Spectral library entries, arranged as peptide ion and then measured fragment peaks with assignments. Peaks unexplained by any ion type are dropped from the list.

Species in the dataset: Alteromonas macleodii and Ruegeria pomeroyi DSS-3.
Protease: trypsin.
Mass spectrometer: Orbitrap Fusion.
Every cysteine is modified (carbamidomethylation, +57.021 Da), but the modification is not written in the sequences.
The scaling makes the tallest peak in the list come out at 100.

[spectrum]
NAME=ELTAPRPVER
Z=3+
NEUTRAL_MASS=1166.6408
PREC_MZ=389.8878
158.092,4 <y1-NH3>
173.092,5 <TA internal>
175.119,30 <y1>
197.128,32 <PV internal>
201.123,6 <VE-CO internal>
215.139,23 <a2>
225.123,11 <b2-H2O>
229.118,2 <VE internal>
254.161,11 <PR internal>
326.171,13 <b3-H2O>
328.695,3 <y5++>
368.709,16 <y6-NH3++>
377.222,100 <y6++>
404.227,3 <y7-NH3++>
412.741,45 <y7++>
454.262,2 <y8-H2O++>
463.264,75 <y8++>
483.257,3 <y4-NH3>
500.283,30 <y4>
519.806,4 <y9++>
579.325,6 <PRPVE internal>
639.355,2 <y5-NH3>
650.363,2 <b6-H2O>
736.409,10 <y6-NH3>
Confidence: 99%

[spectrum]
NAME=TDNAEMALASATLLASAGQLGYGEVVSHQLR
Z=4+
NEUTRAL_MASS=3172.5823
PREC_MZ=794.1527
159.076,20 <AS internal>
175.119,39 <y1>
186.087,36 <NA internal>
187.144,23 <TL-CO internal>
215.139,21 <TL internal>
217.082,29 <b2>
257.124,18 <AGQ internal>
288.203,23 <y2>
331.124,22 <b3>
344.155,16 <SAGQ internal>
402.163,28 <b4>
416.262,24 <y3>
531.205,19 <b5>
553.321,24 <y4>
594.313,14 <y10++>
622.823,23 <y11++>
640.353,65 <y5>
679.370,28 <y12++>
716.264,15 <b7-NH3>
733.285,22 <b7>
739.424,65 <y6>
771.902,44 <y14++>
807.423,22 <y15++>
807.927,29 <y15++ 13C>
829.347,14 <b8-NH3>
838.494,29 <y7>
846.376,29 <b8>
850.936,61 <y16++>
877.954,17 <y17-NH3++>
886.462,58 <y17++>
899.398,14 <b9-H2O>
942.999,40 <y18++>
1024.554,76 <y9>
1187.611,35 <y10>
1244.641,100 <y11>
1357.719,38 <y12>
1542.815,17 <y14>
Confidence: 99%

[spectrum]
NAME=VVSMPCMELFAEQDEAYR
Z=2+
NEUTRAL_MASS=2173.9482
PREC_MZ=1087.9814
158.092,2 <y1-NH3>
171.149,32 <a2>
175.119,16 <y1>
187.108,3 <VS internal>
191.085,3 <SM-CO internal>
199.144,41 <b2>
219.080,2 <SM internal>
230.096,17 <PC-CO internal>
258.090,49 <PC internal>
268.166,58 <b3-H2O>
286.176,76 <b3>
318.149,2 <VSM internal>
338.182,4 <y2>
389.131,22 <MPC internal>
399.206,3 <b4-H2O>
409.220,17 <y3>
421.123,7 <CME internal>
518.174,32 <PCME internal>
534.202,2 <CMEL internal>
538.261,30 <y4>
631.256,14 <PCMEL internal>
653.287,11 <y5>
778.329,7 <PCMELF internal>
781.347,19 <y6>
879.876,18 <y14++>
910.389,28 <y7>
945.400,3 <y15++>
981.427,58 <y8>
1128.495,62 <y9>
1241.578,34 <y10>
1352.609,3 <y11-H2O>
1370.628,29 <y11>
1501.657,26 <y12>
1661.680,13 <y13>
1741.732,3 <y14-NH3>
1758.749,100 <y14>
1976.817,7 <y16>
Confidence: 99%

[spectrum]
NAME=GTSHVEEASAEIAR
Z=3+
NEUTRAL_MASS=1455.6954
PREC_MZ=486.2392
158.092,11 <y1-NH3>
159.076,21 <b2>
173.092,11 <EA-CO internal>
175.119,49 <y1>
183.077,4 <EA-H2O internal>
197.103,4 <SH-CO internal>
201.087,15 <EA internal>
209.140,4 <HV-CO internal>
225.099,17 <SH internal>
229.131,18 <y2-NH3>
237.135,7 <HV internal>
246.156,36 <y2>
270.108,3 <EAS-H2O internal>
288.118,9 <EAS internal>
314.172,4 <AEI internal>
324.167,9 <SHV internal>
342.213,5 <y3-NH3>
355.170,8 <a4>
359.240,77 <y3>
361.658,4 <b7-H2O++>
365.156,7 <b4-H2O>
366.176,4 <HVE internal>
383.168,17 <b4>
453.206,6 <SHVE internal>
454.244,14 <a5>
464.226,6 <b5-H2O>
470.273,17 <y4-H2O>
482.236,24 <b5>
488.283,100 <y4>
559.320,66 <y5>
593.267,5 <b6-H2O>
611.278,23 <b6>
628.343,8 <y6-H2O>
646.352,67 <y6>
712.324,6 <a7>
717.388,11 <y7>
722.308,8 <b7-H2O>
740.321,31 <b7>
783.361,4 <a8>
793.346,6 <b8-H2O>
811.357,17 <b8>
880.378,16 <b9-H2O>
898.388,7 <b9>
Confidence: 99%